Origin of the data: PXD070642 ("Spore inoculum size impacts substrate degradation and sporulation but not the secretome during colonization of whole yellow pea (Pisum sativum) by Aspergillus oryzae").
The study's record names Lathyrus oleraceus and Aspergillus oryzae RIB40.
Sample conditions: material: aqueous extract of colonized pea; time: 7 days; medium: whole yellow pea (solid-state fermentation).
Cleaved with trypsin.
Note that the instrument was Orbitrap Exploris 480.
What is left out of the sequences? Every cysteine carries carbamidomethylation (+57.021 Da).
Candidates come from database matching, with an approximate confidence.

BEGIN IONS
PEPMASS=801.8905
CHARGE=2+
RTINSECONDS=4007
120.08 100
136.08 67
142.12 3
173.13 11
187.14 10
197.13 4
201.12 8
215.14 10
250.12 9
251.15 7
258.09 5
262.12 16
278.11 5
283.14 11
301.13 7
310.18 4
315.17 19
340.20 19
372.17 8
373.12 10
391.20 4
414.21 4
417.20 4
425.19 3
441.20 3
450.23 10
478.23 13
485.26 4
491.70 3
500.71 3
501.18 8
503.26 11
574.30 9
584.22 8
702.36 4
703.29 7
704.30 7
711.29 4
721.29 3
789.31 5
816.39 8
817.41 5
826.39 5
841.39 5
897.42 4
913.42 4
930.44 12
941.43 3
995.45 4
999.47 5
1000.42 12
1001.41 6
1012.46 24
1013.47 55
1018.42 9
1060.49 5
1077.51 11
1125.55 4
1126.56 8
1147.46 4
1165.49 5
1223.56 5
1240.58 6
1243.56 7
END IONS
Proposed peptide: SLNYIPVEDFDYK
P(correct): 98%
Formula: C75H107N15O24 | Calculated monoisotopic mass: 1601.7613 Da | Bonds covered: 5 of 12 | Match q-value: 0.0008 | Source protein: DNA, SC038 (AO090038000337, Q2U2S6) | Protein positions: 483-495
Interpreted peaks: 310.18 y2 +YK, 1012.46 y8, 1125.55 y9 +I, 201.12 b2 +SL, 315.17 b3 +N, 478.23 b4 +Y, 173.13 a2, 450.23 a4, 197.13 int. PV, 250.12 int. NY-CO, 278.11 int. NY, 391.20 int. LNY, 441.20 int. PVED, 703.29 int. PVEDFD, 120.08 immonium F, 136.08 immonium Y